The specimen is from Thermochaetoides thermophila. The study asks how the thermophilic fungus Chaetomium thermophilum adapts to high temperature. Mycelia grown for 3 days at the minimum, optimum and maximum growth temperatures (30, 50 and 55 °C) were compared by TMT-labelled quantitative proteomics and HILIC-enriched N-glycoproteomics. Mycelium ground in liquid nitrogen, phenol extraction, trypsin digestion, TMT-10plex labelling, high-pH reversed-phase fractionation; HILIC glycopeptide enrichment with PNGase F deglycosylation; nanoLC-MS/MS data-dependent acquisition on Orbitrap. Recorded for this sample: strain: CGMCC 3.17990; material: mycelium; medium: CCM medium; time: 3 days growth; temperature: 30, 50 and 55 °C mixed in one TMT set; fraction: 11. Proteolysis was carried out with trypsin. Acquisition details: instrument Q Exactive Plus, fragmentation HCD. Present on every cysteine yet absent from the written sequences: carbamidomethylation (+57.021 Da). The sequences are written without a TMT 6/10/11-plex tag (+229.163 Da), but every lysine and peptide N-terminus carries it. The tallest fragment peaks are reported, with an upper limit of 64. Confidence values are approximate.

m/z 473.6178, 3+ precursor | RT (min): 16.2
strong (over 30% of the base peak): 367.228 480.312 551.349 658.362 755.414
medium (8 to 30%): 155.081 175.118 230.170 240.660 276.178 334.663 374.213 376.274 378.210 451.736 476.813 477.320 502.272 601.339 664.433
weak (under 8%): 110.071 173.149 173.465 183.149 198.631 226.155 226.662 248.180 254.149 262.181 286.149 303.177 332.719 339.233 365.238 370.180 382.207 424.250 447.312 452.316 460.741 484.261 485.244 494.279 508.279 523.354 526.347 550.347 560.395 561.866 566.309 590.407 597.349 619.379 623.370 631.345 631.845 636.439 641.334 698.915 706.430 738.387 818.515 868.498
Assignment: HIALPGVQAQR (very high, 99%)
Chemical formula: C60[13C]4H108N19[15N]O16
Error: -2.9 ppm
Backbone bonds with an ion: 10 of 10
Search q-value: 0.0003
Order taken from the database: none
Assigned peaks:
m/z 755.414: y7
m/z 551.349: b3
m/z 367.228: b1
m/z 658.362: y6
m/z 480.312: b2
m/z 378.210: y7++
m/z 664.433: b4
m/z 502.272: y4
m/z 276.178: b3++
m/z 230.170: whole tag
m/z 155.081: internal PG
m/z 240.660: b2++
m/z 601.339: y5
m/z 175.118: y1
m/z 374.213: y3
m/z 738.387: y7-NH3
m/z 636.439: a4
m/z 110.071: imm. H
m/z 254.149: internal PGV
m/z 382.207: internal PGVQ
m/z 339.233: a1
m/z 868.498: y8
m/z 485.244: y4-NH3
m/z 523.354: a3
m/z 452.316: a2
m/z 641.334: y6-NH3
m/z 286.149: y2-NH3
m/z 303.177: y2
m/z 332.719: b4++
m/z 484.261: y4-H2O